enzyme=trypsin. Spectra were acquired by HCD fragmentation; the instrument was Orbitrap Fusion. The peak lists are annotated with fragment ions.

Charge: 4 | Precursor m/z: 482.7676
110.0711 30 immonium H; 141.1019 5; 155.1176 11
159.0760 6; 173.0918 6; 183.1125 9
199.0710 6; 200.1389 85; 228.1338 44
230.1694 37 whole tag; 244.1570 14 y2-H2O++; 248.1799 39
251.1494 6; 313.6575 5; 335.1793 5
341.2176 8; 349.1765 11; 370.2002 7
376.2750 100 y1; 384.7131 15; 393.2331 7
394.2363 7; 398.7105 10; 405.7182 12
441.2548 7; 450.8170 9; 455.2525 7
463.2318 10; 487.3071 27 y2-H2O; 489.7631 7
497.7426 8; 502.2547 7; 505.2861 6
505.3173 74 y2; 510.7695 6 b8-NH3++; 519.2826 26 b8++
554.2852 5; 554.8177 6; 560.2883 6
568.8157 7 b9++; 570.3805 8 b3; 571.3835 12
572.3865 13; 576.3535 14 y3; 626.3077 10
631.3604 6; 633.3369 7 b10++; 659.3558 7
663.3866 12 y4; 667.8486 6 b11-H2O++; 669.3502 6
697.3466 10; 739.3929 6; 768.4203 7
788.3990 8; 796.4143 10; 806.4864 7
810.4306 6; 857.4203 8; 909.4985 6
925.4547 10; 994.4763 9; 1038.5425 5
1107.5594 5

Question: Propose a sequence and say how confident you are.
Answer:
1. [+229.1629]-NIIHGSDAVESAEK[+229.1629], probability 99%

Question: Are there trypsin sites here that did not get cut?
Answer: No.

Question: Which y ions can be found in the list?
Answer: y1, y2, y3 and y4.

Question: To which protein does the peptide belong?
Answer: Nucleoside diphosphate kinase (awd, P08879), residues 116 to 129.

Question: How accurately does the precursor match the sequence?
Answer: The theoretical value, m/z 482.7677, yields a relative error of -0.2 ppm.